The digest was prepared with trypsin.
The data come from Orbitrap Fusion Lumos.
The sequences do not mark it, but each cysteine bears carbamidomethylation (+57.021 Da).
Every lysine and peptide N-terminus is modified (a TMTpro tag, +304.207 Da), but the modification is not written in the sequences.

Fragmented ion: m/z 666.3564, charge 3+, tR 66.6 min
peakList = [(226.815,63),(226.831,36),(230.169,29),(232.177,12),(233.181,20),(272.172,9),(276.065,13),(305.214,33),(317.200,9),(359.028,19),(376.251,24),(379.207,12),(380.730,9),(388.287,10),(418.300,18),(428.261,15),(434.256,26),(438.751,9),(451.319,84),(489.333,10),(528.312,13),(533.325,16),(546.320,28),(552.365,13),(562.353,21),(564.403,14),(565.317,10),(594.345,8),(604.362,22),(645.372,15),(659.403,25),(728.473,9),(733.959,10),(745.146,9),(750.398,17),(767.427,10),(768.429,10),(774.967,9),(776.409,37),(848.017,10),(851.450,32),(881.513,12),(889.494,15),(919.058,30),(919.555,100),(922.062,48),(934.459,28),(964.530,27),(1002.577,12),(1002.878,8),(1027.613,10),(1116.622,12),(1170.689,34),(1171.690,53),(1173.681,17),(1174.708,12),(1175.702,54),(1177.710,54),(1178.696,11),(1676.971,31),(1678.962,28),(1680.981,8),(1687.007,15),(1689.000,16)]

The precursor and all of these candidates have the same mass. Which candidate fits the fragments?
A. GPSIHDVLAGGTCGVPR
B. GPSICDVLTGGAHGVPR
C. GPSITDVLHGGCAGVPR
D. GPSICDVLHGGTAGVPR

The peptide is GPSICDVLTGGAHGVPR (B). b and y ions matched: 4 for A, 9 for B, 4 for C and 7 for D.

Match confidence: confident
Labelled peaks:
y2	272.172
intact tag	305.214
y4	428.261
b3-H2O	528.312
b3	546.320
y5	565.317
b4	659.403
y8	750.398
y9	851.450
b6	934.459
y10	964.530
Likely interfering peptide: EVQDLLNKK/3 at m/z 667.08, with y1 451.319, b2 533.325, b4 776.409, b5 889.494, b6 1002.577, b7 1116.622